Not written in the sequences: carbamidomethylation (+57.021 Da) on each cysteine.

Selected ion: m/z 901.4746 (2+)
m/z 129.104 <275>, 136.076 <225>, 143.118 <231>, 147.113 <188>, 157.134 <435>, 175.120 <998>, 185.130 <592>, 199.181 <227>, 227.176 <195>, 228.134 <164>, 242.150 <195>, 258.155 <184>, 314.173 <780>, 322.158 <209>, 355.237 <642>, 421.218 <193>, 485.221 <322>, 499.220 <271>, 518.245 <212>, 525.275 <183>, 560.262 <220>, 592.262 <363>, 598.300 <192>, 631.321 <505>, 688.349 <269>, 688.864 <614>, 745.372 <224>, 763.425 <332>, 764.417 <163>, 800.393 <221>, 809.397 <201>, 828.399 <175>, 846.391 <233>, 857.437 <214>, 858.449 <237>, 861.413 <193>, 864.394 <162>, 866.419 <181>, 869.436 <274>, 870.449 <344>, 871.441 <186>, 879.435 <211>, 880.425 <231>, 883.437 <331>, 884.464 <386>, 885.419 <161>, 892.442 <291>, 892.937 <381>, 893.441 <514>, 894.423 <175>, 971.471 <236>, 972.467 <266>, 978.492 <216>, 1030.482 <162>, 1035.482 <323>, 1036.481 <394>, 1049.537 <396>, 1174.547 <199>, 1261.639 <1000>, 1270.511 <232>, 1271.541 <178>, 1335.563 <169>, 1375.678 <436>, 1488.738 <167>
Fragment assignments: y1 +R (175.120), y5 (763.425), y8 +SAQ (1049.537), y8^2 (525.275), y10 +PD (1261.639), y10^2 (631.321), y11 +N (1375.678), y11^2 (688.349), y12 +I (1488.738), y13^2 +E (809.397), b2 +AI (185.130), b3 +E (314.173), y13-H2O^2 (800.393), y14-NH3^2 (857.437), b9-H2O (893.441), b9-NH3 (894.423), a2 (157.134), precursor-NH3^2 (892.937), internal IN (228.134), Y immonium (136.076)
Candidates, best first:
  AIEINPDSAQPYK(me)WR	good
Precursor error: +10.4 ppm | Explained intensity: 42% | Bonds covered: 7 of 14 | Neutral mass: 1800.935 Da

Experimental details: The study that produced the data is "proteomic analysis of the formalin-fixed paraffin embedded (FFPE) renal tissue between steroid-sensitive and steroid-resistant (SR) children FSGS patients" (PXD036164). organism=Homo sapiens. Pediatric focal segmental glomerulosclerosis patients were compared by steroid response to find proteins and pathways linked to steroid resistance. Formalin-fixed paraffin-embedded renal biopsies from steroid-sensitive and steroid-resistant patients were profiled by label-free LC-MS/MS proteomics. Conditions of this sample: material: kidney biopsy, formalin-fixed paraffin-embedded; clinical group: focal segmental glomerulosclerosis (children). Enzyme: trypsin. Spectra from Q Exactive HF, fragmentation method HCD.